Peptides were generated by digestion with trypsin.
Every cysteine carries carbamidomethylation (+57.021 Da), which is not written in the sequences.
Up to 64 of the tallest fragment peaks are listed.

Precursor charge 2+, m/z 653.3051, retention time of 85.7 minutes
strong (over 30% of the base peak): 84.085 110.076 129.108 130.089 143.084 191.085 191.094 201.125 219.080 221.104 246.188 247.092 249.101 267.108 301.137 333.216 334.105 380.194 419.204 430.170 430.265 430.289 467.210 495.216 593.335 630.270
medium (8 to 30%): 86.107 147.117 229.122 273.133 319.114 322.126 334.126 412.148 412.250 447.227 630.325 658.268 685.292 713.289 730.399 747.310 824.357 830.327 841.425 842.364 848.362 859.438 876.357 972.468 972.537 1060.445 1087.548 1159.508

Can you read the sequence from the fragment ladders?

A precursor at m/z 653.3051 with charge 2+ means a neutral mass of 1304.596 Da.

y series | from C-terminus | start H2O + H+ (19.018):
y(n) 333.216: +314.198 = a stretch that the mass alone does not identify
y(n) 430.265: +97.049 = P
y(n) 593.335: +163.070 = Y
y(n) 730.399: +137.064 = H
y(n) 859.438: +129.039 = E
y(n) 1087.548: +228.110 = a gap that could be D + L/I, or E + V, or M + P
From the last y ion to the intact peptide (MH+): 218.05 = a gap that could be A + M(+15.99), or M + S

The b ions, taken from the N-terminus, build up from a proton (1.007):
b2 219.080: +218.073 = a gap that could be A + M(+15.99), or M + S
b3 334.105: +115.025 = D
b(n) 713.289: +379.184 = a stretch that the mass alone does not identify
b(n) 876.357: +163.068 = Y
b(n) 1060.445: +184.088 = a gap that could be P + S
b(n) 1159.508: +99.063 = V
Subtract the last b ion from the whole peptide (MH+, less water): 128.08 = K

From b 334.105, y 859.438 and the neutral mass: 113.07 = L/I
From b 1060.445, y 333.216 and the neutral mass: 87.05 = S

So far the sequence reads [218.073]DLEHYPSVK, with masses in place of the unread parts. Read L as L or I.

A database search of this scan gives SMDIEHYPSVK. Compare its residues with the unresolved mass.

218.073 = SM (calculated 218.073)
The whole peptide comes to 1304.607 Da, against 1304.596 measured.

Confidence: very high
Peak identities:
ion	m/z
y4	430.265
b3	334.105
int EHY	430.170
y1-NH3	130.089
y5	593.335
a2	191.085
b2	219.080
int IEH	380.194
y3	333.216
y4-H2O	412.250
y7	859.438
y9	1087.548
b7	876.357
int YPSV	447.227
y6	730.399
y7-H2O	841.425
b9	1060.445
b6	713.289
a7	848.362
b10	1159.508